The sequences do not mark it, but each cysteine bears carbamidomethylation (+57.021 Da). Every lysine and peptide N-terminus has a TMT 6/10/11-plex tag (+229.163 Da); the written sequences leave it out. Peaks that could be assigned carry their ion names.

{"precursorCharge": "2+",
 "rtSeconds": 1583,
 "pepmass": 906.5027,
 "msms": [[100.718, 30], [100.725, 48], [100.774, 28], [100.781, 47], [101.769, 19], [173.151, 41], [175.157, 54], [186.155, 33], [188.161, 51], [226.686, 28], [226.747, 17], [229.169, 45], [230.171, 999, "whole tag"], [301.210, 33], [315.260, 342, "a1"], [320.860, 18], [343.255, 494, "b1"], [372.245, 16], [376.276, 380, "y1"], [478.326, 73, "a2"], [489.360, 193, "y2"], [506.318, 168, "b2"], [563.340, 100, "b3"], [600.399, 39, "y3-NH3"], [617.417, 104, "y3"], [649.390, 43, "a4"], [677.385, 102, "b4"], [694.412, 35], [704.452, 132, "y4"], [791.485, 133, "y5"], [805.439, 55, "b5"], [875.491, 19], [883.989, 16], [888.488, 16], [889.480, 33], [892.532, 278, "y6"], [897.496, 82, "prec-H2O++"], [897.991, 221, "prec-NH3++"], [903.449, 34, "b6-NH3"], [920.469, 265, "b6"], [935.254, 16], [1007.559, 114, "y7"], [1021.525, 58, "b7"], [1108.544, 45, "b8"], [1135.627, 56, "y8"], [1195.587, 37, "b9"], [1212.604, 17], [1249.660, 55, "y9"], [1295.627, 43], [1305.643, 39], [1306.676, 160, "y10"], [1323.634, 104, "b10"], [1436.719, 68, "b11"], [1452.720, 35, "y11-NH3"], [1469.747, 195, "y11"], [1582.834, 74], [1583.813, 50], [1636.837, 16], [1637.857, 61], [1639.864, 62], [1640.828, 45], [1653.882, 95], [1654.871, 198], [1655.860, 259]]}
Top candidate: IYGNQDTSSQLK (99%)
Calculated mass: 1810.9831 Da | Explained intensity: 76% | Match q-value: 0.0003 | Measured neutral mass: 1810.991 Da | Order taken from the database: none

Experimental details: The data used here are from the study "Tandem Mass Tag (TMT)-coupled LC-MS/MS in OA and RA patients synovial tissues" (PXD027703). The sample originates from Homo sapiens. Sample details: run type: fraction series; material: synovial tissue; mixed groups: rheumatoid arthritis pools and osteoarthritis pools; extract: high pH reversed-phase peptide fraction. Digestion enzyme: trypsin. For these measurements the instrument was Q Exactive and fragmentation was done by HCD.